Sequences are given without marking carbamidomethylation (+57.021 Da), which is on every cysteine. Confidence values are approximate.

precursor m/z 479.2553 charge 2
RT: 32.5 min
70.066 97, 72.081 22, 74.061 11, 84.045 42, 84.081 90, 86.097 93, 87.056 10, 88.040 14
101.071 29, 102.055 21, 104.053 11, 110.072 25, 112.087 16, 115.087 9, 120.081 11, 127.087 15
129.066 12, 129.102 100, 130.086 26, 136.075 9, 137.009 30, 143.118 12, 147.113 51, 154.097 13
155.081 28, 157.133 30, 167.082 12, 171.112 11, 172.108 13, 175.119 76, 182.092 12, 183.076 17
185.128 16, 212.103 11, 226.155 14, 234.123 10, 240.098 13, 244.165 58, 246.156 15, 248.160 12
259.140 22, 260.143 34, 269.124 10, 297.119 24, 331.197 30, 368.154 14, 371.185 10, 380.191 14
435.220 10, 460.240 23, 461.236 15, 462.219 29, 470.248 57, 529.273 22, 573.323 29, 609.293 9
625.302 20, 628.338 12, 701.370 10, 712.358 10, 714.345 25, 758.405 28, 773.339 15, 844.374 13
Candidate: QAGGAIESPK [very strong]
Formula: C40H68N12O15
Error: +3.5 ppm
Share of listed intensity explained: 61%
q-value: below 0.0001
Protein: Protocadherin 9 (PCDH9, F6WDU9)
Location: 1224-1233
Organism: Macaca mulatta
Peak annotations: 147.113 is y1+ | 244.165 is y2+ | 331.197 is y3+ | 460.240 is y4+ | 573.323 is y5+ | 758.405 is y8+ | 714.345 is b8+ | 129.102 is y1-H2O+ | 130.086 is y1-NH3+ | 226.155 is y2-H2O+ | 182.092 is b2-H2O+ | 183.076 is b2-NH3+ | 240.098 is b3-NH3+ | 297.119 is b4-NH3+ | 368.154 is b5-NH3+ | 609.293 is b7-H2O+ | 101.071 is a1+ | 172.108 is a2+ | 470.248 is prec-H2O++ | 129.066 is internal-AG | 157.133 is internal-AI-CO | 185.128 is internal-AI | 70.066 is imm(P) | 84.045 is imm(E-H2O) | 84.081 is imm(K-NH3) | 86.097 is imm(L/I) | 102.055 is imm(E)

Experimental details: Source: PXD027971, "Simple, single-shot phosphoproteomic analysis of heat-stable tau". Organisms in this study: Macaca mulatta and Rattus norvegicus. Heat-stable (boiled, high salt, beta-mercaptoethanol) brain lysate; DTT or TCEP reduction, iodoacetamide alkylation, trypsin digestion, C18 desalting; total or TiO2-enriched phosphopeptides; nanoAcquity C18 140 min gradient, Q Exactive Plus, top-20 DDA HCD. Conditions of this sample: material: dorsolateral prefrontal cortex; time: 19.5 years of age; age group: aged, low tau phosphorylation; extract: heat-stable fraction, total lysate (unenriched). The digesting enzyme was trypsin.